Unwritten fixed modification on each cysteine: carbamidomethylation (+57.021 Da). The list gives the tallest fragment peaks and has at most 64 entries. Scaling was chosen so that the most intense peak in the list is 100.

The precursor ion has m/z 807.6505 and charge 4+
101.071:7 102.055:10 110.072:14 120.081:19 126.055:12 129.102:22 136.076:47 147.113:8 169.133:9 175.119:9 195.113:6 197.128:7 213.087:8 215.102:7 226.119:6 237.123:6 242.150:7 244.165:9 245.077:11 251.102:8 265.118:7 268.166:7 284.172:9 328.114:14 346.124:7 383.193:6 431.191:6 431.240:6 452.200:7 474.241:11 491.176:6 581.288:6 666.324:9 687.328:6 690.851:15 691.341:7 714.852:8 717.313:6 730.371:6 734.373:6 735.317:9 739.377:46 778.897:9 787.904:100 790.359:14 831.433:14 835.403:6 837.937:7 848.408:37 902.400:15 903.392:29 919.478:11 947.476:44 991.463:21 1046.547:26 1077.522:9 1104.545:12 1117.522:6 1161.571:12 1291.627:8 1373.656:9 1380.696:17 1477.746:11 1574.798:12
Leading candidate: RPCFSSLVVDETYVPPPFSDDKFIFHK [90%]
Chemical formula: C151H219N35O42S; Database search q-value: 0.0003
Fragment annotation: 787.904 = y13^2; 136.076 = immonium Y; 739.377 = y12^2; 947.476 = b8; 848.408 = b7; 1046.547 = b9; 129.102 = y1-H2O; 120.081 = immonium F; 1380.696 = y11; 690.851 = y11^2; 110.072 = immonium H; 328.114 = internal-DET-H2O; 1574.798 = y13; 1161.571 = b10; 1477.746 = y12; 474.241 = b8^2; 919.478 = a8; 245.077 = internal-DE; 102.055 = immonium E; 778.897 = y13-H2O^2; 169.133 = internal-VP-CO; 1373.656 = b12-H2O; 735.317 = b6; 284.172 = y2; 147.113 = y1; 197.128 = internal-VP; 215.102 = internal-VD; 346.124 = internal-DET; 265.118 = internal-TY; 431.240 = y3; 237.123 = internal-TY-CO; 730.371 = y12-H2O^2; 687.328 = b12-H2O^2; 581.288 = b10^2; 717.313 = b6-H2O; 195.113 = internal-PP

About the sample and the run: enzyme=trypsin. MS used: Q Exactive HF-X.